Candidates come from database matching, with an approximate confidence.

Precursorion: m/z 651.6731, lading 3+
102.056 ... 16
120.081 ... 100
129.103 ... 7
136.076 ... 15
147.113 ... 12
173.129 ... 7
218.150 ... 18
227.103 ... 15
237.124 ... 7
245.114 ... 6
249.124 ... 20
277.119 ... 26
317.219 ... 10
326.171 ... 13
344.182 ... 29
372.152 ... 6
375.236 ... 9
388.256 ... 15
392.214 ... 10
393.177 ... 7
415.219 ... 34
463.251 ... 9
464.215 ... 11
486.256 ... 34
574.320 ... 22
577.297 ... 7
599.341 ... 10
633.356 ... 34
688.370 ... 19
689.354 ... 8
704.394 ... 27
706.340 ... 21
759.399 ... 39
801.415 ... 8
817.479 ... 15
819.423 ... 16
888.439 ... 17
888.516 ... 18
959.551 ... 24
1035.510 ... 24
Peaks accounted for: 102.056: imm. E, 120.081: imm. F, 129.103: y1-H2O, 136.076: imm. Y, 147.113: y1, 218.150: y2, 237.124: a2, 249.124: FE-CO internal, 277.119: FE internal, 317.219: y3, 372.152: EANG internal, 388.256: y4, 393.177: b3, 464.215: b4, 574.320: y6, 577.297: b5, 706.340: b6, 759.399: y8, 801.415: b7-H2O, 819.423: b7, 888.439: y9, 1035.510: y10
Candidate: YTQALELVFEANGEAVAK
How sure: almost certain, 99%
Monoisotopic mass: 1951.9891 Da
Precursor error: +4.3 ppm
Share of listed intensity explained: 57%
Cleavages seen: 13 of 17

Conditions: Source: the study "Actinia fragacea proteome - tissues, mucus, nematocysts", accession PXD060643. Organism of origin: Actinia fragacea. Recorded for this sample: extract: SDT buffer protein extract, trypsin digest. The digestion used trypsin. MS instrument: Q Exactive HF | fragmentation: HCD.